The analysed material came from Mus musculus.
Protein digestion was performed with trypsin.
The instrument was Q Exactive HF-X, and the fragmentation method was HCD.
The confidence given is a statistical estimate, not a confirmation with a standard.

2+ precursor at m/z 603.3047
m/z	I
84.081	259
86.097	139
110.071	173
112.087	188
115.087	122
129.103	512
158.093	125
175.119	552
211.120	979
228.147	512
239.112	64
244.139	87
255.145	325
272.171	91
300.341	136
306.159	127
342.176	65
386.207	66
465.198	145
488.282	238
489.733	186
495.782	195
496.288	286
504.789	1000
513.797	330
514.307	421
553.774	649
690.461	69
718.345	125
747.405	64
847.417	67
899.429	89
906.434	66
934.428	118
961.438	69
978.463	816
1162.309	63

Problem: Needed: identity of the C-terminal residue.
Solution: Residue: arginine (R).

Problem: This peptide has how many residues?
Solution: It has 11 residues.

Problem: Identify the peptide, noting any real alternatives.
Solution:
* ARPYGSSQSPR	99%

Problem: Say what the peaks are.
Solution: 112.087 (immonium R-NH3); 158.093 (y1-NH3); 175.119 (y1); 211.120 (b2-NH3); 228.147 (b2); 255.145 (y2-NH3); 272.171 (y2); 342.176 (y3-NH3); 489.733 (y9^2); 718.345 (y7); 847.417 (b8); 906.434 (a9); 934.428 (b9); 961.438 (y9-NH3); 978.463 (y9)

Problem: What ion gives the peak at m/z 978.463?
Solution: For m/z 978.463, the assignment is y9: the last 9 residues (PYGSSQSPR), charge 1+.